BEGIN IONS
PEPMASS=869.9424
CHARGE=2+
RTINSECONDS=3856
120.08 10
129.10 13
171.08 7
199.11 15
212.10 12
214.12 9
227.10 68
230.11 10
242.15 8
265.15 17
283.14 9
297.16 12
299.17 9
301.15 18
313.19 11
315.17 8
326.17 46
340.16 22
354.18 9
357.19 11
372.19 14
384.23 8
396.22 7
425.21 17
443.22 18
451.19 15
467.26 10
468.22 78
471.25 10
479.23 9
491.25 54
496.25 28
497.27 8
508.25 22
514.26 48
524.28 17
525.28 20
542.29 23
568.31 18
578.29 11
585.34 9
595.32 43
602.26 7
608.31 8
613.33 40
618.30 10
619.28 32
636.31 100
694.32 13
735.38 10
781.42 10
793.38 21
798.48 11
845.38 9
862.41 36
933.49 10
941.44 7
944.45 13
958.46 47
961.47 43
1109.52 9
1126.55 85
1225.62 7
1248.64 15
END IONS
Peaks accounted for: y2 +VF (265.15); y4 +PE (491.25); y8 (958.46); y10 +PA (1126.55); y11 +V (1225.62); b3 +AAA (214.12); b4 +T (315.17); b5 +Q (443.22); b6 +A (514.26); b7 +V (613.33); b9 +PA (781.42); b13 (1248.64); y8-NH3 (941.44); y10-NH3 (1109.52); b4-H2O (297.16); b5-H2O (425.21); b6-H2O (496.25); b7-H2O (595.32); a7 (585.34); int APN (283.14); int QAV (299.17); int ATQ (301.15); int PEV (326.17); int PNQ (340.16); int QQP (354.18); int AATQ (372.19); int QAVP (396.22); int PNQQ (468.22); int PAPNQ (508.25); int PAPNQQ (636.31); int PNQQPE (694.32); Imm-F (120.08)
Likeliest peptide: AAATQAVPAPNQQPEVF
Certainty: 99%
Theoretical neutral mass: 1737.8686 Da | Mass error: +0.9 ppm | Bonds covered: 8 of 16 | From protein: Aldehyde dehydrogenase, mitochondrial (ALDH2, P05091) | Location: 19-35 | Protein's organism: Homo sapiens | Neutral mass: 1737.870 Da | Order not fixed by the main ion series: P8-A9, P10-Q13, P14-E15, V16-F17

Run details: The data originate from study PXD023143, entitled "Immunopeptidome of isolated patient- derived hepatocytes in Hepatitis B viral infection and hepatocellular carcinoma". The sample material stems from Homo sapiens. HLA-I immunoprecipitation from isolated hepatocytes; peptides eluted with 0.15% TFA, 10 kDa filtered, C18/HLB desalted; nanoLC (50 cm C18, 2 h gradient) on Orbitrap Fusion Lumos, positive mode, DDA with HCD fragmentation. Conditions of this sample: extract: HLA-I bound peptides (immunoprecipitation). Protease: none. These are HCD spectra acquired on Orbitrap Fusion Lumos.